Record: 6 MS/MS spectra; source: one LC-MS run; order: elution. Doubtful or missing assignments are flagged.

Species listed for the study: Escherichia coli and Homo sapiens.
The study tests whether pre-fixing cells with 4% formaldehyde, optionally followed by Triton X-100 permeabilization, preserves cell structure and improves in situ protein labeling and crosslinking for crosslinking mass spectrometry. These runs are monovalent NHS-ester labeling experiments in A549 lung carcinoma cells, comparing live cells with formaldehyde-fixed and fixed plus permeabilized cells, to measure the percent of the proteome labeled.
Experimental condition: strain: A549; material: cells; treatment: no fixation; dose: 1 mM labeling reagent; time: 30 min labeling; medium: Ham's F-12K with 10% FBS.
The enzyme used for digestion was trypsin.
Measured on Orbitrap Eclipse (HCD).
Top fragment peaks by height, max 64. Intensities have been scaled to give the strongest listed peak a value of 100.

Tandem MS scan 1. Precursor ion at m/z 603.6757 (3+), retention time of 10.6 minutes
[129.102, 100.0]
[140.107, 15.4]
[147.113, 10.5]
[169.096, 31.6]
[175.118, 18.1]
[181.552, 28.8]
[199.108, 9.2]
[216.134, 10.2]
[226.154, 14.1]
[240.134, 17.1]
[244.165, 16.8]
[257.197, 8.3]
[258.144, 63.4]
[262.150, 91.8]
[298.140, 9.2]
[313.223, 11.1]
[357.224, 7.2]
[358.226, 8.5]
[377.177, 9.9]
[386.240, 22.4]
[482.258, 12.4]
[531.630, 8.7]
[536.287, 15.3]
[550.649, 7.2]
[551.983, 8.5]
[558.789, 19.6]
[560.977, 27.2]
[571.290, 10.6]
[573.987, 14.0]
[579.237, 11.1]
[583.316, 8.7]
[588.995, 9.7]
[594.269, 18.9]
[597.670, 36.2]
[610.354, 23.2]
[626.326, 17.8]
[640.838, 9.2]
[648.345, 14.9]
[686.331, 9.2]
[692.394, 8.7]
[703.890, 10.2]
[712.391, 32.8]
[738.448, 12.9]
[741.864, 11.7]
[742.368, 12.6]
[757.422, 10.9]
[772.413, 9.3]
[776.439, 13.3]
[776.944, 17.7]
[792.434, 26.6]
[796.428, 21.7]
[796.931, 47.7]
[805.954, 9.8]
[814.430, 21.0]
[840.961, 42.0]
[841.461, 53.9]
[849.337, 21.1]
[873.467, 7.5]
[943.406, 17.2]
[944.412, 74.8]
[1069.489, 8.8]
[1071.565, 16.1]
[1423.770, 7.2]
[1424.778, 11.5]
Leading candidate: KPAEK(prop)KPTTEEKKPAA
Confidence in the match: 85%
Annotated peaks: 258.144 is y3; 841.461 is y15(2+) 13C; 840.961 is y15(2+); 597.670 is prec-H2O(3+); 712.391 is b12(2+); 560.977 is y15(3+); 792.434 is y14(2+); 610.354 is b5; 386.240 is y4; 776.944 is b13(2+) 13C; 240.134 is y3-H2O; 1071.565 is y10; 536.287 is y10(2+); 648.345 is b11(2+); 226.154 is b2; 776.439 is b13(2+); 738.448 is b6; 482.258 is internal PAEK(prop); 1424.778 is b12 13C; 772.413 is y7; 298.140 is internal PAE; 686.331 is internal PTTEEK; 692.394 is y12(2+); 873.467 is y8; 1423.770 is b12

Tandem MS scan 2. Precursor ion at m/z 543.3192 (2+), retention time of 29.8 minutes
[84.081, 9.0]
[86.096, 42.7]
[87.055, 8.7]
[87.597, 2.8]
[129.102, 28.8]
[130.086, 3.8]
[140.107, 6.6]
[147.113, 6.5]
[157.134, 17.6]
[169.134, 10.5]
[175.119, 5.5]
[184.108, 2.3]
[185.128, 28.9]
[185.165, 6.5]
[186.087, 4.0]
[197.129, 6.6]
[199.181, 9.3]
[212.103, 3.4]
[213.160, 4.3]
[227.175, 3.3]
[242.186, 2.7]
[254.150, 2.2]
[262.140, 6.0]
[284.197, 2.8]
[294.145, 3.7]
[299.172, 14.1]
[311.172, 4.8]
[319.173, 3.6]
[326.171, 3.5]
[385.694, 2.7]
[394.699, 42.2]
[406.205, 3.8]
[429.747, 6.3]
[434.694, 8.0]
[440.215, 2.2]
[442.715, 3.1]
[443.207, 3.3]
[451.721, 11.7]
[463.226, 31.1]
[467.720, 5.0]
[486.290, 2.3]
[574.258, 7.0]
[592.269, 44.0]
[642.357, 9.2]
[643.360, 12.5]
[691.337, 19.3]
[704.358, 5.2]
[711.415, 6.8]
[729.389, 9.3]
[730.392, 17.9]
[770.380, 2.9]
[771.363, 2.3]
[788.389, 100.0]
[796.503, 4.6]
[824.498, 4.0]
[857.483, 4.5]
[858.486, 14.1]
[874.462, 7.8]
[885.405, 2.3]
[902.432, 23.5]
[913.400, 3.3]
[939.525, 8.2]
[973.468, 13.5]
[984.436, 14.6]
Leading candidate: ALRDAK(prop)LDK
Confidence in the match: 50%
Annotated peaks: 86.096 is imm. L/I; 185.128 is b2; 129.102 is y1-H2O; 157.134 is a2; 84.081 is imm. K-NH3; 939.525 is b8; 711.415 is b6; 147.113 is y1; 262.140 is y2; 796.503 is a7; 824.498 is b7; 130.086 is y1-NH3

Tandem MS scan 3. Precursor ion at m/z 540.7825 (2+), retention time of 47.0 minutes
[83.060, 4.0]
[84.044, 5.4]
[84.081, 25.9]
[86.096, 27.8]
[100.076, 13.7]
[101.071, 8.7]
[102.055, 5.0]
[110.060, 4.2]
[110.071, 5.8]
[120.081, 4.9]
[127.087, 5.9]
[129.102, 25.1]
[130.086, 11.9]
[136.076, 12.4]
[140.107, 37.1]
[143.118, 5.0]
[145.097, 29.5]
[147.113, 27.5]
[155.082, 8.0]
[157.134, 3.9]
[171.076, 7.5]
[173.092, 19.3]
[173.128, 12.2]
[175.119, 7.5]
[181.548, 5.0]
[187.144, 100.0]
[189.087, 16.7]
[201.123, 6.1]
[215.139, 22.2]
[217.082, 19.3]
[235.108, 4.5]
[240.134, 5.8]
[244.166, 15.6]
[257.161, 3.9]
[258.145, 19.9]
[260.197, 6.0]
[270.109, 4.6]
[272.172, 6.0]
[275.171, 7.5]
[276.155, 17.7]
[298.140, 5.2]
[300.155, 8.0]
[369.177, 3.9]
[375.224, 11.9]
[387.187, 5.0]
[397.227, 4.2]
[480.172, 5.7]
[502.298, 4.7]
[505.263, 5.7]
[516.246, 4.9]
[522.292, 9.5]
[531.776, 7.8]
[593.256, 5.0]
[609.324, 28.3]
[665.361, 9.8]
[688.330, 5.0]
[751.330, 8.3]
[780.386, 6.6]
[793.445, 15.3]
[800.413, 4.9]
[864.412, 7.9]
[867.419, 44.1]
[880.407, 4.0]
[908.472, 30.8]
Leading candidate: ATDK(prop)SFVEK
Confidence in the match: 90%
Annotated peaks: 908.472 is y7; 145.097 is a2; 609.324 is y5; 147.113 is y1; 84.081 is imm. K-NH3; 129.102 is y1-H2O; 258.145 is y2-H2O; 173.092 is b2; 276.155 is y2; 793.445 is y6; 130.086 is y1-NH3; 375.224 is y3; 522.292 is y4; 155.082 is b2-H2O; 531.776 is prec-H2O(2+); 505.263 is y8(2+); 84.044 is imm. E-H2O; 387.187 is internal DK(prop)S; 102.055 is imm. E; 688.330 is b6-H2O; 120.081 is imm. F; 270.109 is b3-H2O; 397.227 is y6(2+); 369.177 is internal DK(prop)S-H2O

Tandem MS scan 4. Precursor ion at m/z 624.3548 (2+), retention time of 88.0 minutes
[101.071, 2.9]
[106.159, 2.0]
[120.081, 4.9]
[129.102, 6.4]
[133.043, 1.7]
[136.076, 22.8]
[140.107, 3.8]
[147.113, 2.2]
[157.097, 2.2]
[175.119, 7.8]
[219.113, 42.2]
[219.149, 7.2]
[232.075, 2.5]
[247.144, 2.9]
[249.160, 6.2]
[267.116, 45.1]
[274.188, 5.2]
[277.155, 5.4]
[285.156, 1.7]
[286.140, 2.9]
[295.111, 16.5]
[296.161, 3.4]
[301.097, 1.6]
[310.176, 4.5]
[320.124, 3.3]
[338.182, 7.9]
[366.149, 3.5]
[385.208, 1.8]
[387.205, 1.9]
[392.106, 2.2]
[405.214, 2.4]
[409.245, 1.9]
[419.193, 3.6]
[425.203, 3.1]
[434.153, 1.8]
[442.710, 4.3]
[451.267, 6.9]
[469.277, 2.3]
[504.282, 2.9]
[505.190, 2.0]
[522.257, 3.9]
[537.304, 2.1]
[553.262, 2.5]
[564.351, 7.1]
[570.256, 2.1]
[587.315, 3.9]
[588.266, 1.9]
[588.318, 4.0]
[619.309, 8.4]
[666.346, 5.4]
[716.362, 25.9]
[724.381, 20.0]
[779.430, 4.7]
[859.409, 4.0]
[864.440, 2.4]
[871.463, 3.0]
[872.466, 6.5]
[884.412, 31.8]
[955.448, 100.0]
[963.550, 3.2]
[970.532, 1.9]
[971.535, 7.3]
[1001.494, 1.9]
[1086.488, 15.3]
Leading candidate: GVQK(prop)ILQDYK
Confidence in the match: 40%
Annotated peaks: 136.076 is imm. Y; 564.351 is b5-H2O; 451.267 is b4-H2O; 129.102 is a2; 666.346 is y5; 779.430 is y6; 310.176 is y2; 963.550 is y7; 425.203 is y3; 101.071 is imm. Q; 553.262 is y4; 469.277 is b4; 147.113 is y1; 157.097 is b2; 537.304 is y8-H2O(2+); 285.156 is b3

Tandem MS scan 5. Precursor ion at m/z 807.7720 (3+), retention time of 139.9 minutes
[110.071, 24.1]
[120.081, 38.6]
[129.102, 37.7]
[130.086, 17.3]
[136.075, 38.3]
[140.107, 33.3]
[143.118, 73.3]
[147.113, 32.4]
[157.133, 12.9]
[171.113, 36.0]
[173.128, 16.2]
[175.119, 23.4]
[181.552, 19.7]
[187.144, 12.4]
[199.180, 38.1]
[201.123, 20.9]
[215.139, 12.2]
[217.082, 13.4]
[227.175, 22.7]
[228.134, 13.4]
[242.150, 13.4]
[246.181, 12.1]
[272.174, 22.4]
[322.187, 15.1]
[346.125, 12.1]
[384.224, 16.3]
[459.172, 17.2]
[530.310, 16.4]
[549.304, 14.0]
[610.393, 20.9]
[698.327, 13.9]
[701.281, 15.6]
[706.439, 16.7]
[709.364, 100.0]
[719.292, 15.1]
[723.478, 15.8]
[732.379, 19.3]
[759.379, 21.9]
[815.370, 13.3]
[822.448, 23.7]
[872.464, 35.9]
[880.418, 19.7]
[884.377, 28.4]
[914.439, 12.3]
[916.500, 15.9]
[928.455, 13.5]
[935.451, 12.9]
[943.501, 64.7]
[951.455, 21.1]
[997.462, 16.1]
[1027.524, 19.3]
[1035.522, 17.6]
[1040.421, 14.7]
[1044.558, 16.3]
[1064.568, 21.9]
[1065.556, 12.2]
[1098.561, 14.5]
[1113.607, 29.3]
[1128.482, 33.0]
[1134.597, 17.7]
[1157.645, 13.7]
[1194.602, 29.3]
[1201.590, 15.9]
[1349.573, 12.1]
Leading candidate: IIAQK(prop)IYGADDIELLPEAQHK
Confidence in the match: 40%
Annotated peaks: 709.364 is y6; 136.075 is imm. Y; 199.180 is a2; 129.102 is y1-H2O; 147.113 is y1; 110.071 is imm. H; 822.448 is y7; 227.175 is b2; 759.379 is y14-H2O(2+); 1064.568 is y9; 610.393 is b5; 732.379 is y19(3+); 130.086 is y1-NH3; 384.224 is internal AQK(prop); 723.478 is b6

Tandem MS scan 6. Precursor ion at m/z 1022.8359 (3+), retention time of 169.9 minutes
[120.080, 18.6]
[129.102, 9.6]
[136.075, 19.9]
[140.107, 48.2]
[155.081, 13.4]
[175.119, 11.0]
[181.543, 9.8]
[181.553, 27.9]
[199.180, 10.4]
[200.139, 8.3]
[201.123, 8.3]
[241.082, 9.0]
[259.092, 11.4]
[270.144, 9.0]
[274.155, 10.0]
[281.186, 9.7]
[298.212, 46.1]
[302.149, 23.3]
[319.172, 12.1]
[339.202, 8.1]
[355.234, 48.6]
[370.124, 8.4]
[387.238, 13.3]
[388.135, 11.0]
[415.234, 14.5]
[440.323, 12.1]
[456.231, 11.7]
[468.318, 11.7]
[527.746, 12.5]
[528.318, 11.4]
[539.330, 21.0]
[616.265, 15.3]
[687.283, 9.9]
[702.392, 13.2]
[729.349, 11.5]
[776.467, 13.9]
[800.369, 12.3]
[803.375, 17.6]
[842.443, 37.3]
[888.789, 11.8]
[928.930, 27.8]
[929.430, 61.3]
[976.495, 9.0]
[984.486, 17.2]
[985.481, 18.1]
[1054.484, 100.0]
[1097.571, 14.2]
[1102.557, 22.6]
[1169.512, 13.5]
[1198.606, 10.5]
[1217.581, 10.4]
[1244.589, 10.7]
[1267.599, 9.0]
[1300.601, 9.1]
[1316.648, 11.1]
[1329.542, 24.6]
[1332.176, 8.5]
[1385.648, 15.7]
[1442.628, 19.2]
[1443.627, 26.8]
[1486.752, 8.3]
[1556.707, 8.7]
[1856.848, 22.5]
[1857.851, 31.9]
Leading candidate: LK(prop)GIEEEEILPGFILC(cam)DPNNLC(cam)HSGR
Confidence in the match: 90%
Annotated peaks: 1054.484 is y9; 929.430 is y16(2+) 13C; 355.234 is b3; 298.212 is b2; 1857.851 is y16 13C; 928.930 is y16(2+); 1443.627 is y12 13C; 1329.542 is y11; 302.149 is y3-NH3; 1856.848 is y16; 1442.628 is y12; 120.080 is imm. F; 985.481 is b8 13C; 984.486 is b8; 616.265 is y5; 415.234 is internal LPGF; 1097.571 is b9; 1169.512 is y10; 155.081 is internal PG; 527.746 is y9(2+); 319.172 is y3; 440.323 is a4; 468.318 is b4; 456.231 is y4; 729.349 is y6; 528.318 is internal PGFIL; 259.092 is internal EE; 388.135 is internal EEE; 175.119 is y1; 281.186 is b2-NH3; 241.082 is internal EE-H2O; 370.124 is internal EEE-H2O